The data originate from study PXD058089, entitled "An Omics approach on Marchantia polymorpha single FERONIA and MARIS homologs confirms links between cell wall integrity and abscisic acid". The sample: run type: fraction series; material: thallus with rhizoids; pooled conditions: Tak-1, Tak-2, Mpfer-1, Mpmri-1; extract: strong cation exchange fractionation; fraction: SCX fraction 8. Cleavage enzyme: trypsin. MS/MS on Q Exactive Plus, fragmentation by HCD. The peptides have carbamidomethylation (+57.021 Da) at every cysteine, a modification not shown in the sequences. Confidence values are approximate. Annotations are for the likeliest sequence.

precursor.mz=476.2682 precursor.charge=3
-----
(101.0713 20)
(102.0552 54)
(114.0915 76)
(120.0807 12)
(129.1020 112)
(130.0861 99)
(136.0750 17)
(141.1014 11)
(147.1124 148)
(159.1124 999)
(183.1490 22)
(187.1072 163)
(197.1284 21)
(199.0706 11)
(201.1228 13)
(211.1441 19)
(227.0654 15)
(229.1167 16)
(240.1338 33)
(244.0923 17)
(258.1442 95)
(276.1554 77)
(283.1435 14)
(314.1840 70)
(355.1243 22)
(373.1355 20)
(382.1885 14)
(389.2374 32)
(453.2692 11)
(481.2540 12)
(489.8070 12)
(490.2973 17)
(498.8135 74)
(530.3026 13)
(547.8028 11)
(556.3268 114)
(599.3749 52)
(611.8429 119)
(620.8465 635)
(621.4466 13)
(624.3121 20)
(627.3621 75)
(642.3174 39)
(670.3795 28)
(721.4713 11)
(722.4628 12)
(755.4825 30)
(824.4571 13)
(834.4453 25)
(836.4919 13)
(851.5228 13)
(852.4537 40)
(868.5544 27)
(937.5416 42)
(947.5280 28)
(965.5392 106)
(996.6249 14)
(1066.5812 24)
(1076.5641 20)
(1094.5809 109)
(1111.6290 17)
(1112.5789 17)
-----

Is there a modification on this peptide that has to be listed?
Negative.

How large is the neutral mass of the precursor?
That works out to 1425.783 Da: (m/z − 1.00728) × 3.

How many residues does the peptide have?
A total of 12 residues.

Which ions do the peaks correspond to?
147.1124 -> y1 +K, 276.1554 -> y2 +E, 389.2374 -> y3 +L, 599.3749 -> y5 +PL, 755.4825 -> y6 +R, 868.5544 -> y7 +L, 996.6249 -> y8 +Q, 498.8135 -> y8(2+), 1111.6290 -> y9 +D, 556.3268 -> y9(2+), 620.8465 -> y10(2+) +E, 670.3795 -> y11(2+) +V, 187.1072 -> b2 +SV, 129.1020 -> y1-H2O, 130.0861 -> y1-NH3, 258.1442 -> y2-H2O, 851.5228 -> y7-NH3, 489.8070 -> y8-H2O(2+), 490.2973 -> y8-NH3(2+), 611.8429 -> y10-H2O(2+), 159.1124 -> a2, 183.1490 -> internal PL-CO, 201.1228 -> internal VE-CO, 211.1441 -> internal PL, 229.1167 -> internal VE, 244.0923 -> internal DQ, 355.1243 -> internal EDQ-H2O, 373.1355 -> internal EDQ, 453.2692 -> internal PLLE, 101.0713 -> immonium Q, 102.0552 -> immonium E

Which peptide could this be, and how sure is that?
SVEDQLRPLLEK - 0.99

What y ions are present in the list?
y1, y2, y3, y5, y6, y7, y8, y9, y10 and y11.

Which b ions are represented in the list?
b2.

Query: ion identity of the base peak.
The m/z 159.1124 peak is a2, meaning the first 2 residues (SV), charge 1+, minus CO.

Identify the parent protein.
Calcineurin-like phosphoesterase domain-containing protein (AXG93_2446s1200, A0A176W6T2), residues 221 to 232; it is shared, with other genes numbering 1.